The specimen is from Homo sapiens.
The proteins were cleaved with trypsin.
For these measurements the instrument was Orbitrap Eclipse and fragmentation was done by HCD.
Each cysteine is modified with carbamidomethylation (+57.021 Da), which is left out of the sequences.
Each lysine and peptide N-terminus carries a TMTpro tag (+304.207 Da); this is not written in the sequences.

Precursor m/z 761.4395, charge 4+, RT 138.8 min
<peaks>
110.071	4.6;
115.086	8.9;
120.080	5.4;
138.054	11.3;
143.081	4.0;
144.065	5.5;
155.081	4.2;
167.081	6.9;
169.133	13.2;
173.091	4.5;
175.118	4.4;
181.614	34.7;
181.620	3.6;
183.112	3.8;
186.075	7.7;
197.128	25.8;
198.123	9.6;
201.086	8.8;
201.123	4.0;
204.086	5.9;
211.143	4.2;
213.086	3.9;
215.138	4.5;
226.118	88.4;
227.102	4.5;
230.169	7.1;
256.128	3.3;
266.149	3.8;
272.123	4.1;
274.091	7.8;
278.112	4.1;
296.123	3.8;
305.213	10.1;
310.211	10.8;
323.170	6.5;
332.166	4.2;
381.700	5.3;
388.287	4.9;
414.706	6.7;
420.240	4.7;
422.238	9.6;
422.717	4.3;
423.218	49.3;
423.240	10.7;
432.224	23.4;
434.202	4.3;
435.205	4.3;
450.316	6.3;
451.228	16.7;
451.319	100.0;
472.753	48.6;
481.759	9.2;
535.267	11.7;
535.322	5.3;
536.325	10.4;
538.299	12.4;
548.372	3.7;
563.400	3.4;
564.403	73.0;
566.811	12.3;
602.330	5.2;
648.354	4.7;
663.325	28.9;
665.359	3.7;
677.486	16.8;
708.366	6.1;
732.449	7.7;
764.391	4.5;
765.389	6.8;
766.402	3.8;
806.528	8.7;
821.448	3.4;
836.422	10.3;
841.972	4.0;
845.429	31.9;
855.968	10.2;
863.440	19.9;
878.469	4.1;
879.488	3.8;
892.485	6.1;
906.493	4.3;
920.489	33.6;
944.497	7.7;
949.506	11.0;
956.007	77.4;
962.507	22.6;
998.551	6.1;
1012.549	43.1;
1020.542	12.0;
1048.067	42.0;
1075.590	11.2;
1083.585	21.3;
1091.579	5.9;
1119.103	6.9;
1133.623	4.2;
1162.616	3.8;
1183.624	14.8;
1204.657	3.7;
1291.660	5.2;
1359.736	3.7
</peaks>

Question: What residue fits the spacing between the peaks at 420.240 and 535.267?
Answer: Spacing 115.027 -> aspartate (D), residue mass 115.027.

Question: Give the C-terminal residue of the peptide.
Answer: K (lysine).

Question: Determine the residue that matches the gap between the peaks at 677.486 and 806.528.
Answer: The gap is 129.042, which matches glutamate (E), residue mass 129.043.

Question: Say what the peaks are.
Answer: 451.319 is y1, 564.403 is y2, 677.486 is y3, 806.528 is y4, 420.240 is b1, 535.267 is b2, 663.325 is b3, 863.440 is b5, 962.507 is b6, 1075.590 is b7, 1359.736 is b11, 855.968 is b14^2, 920.489 is b15^2, 956.007 is b16^2, 1012.549 is b17^2, 1048.067 is b18^2, 1083.585 is b19^2, 1119.103 is b20^2, 1183.624 is b21^2, 845.429 is b5-18, 944.497 is b6-18, 115.086 is internal-AA-28, 143.081 is internal-AA, 173.091 is internal-EA-28, 183.112 is internal-VT-18, 197.128 is internal-TL-18, 201.086 is internal-EA, 201.123 is internal-VT, 215.138 is internal-TL, 272.123 is internal-AAE, 451.228 is internal-LHEA, 110.071 is immonium H, 305.213 is cleaved tag

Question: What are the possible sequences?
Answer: DDQVTVIGAGVTLHEALAAAELLK
How sure: almost certain, 99%